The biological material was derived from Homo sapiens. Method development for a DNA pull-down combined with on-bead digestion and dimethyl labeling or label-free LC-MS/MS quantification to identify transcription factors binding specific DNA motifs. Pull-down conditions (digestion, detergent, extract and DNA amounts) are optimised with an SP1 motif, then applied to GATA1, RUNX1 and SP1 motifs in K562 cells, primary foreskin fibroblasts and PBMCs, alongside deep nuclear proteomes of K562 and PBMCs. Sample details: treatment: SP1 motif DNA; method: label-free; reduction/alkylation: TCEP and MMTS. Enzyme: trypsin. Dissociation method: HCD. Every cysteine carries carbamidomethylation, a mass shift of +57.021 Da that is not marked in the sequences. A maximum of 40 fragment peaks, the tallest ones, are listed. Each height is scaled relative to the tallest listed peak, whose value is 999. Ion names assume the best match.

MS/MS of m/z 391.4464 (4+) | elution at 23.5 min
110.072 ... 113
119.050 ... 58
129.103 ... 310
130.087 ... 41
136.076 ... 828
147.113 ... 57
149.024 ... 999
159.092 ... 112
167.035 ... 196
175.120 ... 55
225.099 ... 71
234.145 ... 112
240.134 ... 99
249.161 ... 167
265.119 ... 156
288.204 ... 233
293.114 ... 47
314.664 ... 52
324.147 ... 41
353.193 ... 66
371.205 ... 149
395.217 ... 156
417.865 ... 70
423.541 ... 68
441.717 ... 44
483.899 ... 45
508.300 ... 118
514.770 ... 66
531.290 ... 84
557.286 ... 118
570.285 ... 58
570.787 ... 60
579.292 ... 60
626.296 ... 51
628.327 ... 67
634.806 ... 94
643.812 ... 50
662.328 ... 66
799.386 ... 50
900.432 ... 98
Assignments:
y1 +K	147.113
y2 +S	234.145
y3 +H	371.205
y4 +W	557.286
y5 +A	628.327
y5^2+	314.664
y7 +GN	799.386
y8 +T	900.432
y9^2+ +K	514.770
y10^2+ +E	579.292
y11^2+ +E	643.812
y12^3+ +Y	483.899
y1-H2O	129.103
y1-NH3	130.087
y3-H2O	353.193
y8-H2O^2+	441.717
y10-H2O^2+	570.285
y11-H2O^2+	634.806
a2	249.161
internal-HS	225.099
internal-YE-CO	265.119
internal-YE	293.114
internal-WH	324.147
immonium H	110.072
immonium Y	136.076
immonium W	159.092
y10-H2O^2+ isotope	570.787
Assignment: LYEEKTGNAWHSK
Reliability: 0.99
Formula: C70H103N19O22
Monoisotopic mass: 1561.7525 Da
Error: +2.5 ppm
Bonds covered: 11 of 12
Taxon: Homo sapiens
Observed mass: 1561.756 Da